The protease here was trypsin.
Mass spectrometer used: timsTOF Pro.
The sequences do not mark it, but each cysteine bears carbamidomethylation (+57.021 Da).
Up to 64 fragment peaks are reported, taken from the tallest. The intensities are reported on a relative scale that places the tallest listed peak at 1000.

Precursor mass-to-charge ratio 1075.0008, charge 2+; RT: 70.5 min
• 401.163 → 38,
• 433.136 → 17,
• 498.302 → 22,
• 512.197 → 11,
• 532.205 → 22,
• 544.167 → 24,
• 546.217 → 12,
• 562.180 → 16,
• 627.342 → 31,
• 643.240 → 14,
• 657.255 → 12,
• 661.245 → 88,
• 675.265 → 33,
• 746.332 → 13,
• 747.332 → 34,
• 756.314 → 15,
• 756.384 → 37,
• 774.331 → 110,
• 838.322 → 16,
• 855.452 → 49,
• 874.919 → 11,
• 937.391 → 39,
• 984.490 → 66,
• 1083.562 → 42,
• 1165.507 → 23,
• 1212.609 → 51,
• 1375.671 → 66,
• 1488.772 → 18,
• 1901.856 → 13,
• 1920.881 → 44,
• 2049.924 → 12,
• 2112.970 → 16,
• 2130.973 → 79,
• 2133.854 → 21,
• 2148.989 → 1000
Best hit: VEGDMEIYEVEVEELHTK [99%]
Modified residues: none
Calculated mass: 2147.9933 Da
Precursor mass error: -2.9 ppm
Share of listed intensity explained: 86%
Cleavages seen: 14 of 17
Protein: Zona pellucida sperm-binding protein 4-like (LOC116065541, A0A8D0A457)
Protein positions: 242-259
Peak assignments:
| m/z | ion |
|---|---|
| 498.302 | y4 |
| 627.342 | y5 |
| 756.384 | y6 |
| 855.452 | y7 |
| 984.490 | y8 |
| 1083.562 | y9 |
| 1212.609 | y10 |
| 1375.671 | y11 |
| 874.919 | y14^2 |
| 1920.881 | y16 |
| 2049.924 | y17 |
| 401.163 | b4 |
| 532.205 | b5 |
| 661.245 | b6 |
| 774.331 | b7 |
| 937.391 | b8 |
| 1165.507 | b10 |
| 1901.856 | b16 |
| 643.240 | b6-H2O |
| 756.314 | b7-H2O |
| 746.332 | a7 |
| 2148.989 | parent |
| 433.136 | internal EGDM |